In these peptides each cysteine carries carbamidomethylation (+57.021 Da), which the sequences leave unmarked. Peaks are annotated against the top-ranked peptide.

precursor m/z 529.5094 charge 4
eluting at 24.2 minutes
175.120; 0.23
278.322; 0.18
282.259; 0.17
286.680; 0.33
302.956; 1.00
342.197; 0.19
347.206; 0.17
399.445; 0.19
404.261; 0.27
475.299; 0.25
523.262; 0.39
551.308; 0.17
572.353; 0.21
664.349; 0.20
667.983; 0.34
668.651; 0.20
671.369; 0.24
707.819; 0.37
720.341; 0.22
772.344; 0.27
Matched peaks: 175.12 y1, 404.26 y3, 475.30 y4, 572.35 y5, 286.68 y5 2+, 667.98 y16 3+, 707.82 b11 2+, 772.34 b12 2+, 342.20 y6-H2O 2+
ID: LCEERKPQEEDEPATKR - 90%
Precursor error: +1.1 ppm | Bonds covered: 6 of 16 | Source protein: Transcription factor E2F7 (E2F7, Q96AV8) | Organism: Homo sapiens | Order not fixed by the main ion series: C2-D11, T15-K16

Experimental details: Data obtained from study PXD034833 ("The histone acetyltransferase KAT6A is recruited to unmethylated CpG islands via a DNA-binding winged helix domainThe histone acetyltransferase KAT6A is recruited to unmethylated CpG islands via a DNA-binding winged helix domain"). Taxon: Homo sapiens. Recorded for this sample: strain: HEK293; material: cells; extract: FLAG immunoprecipitation. The digest was prepared with trypsin. Instrument and fragmentation method: Q Exactive HF, HCD.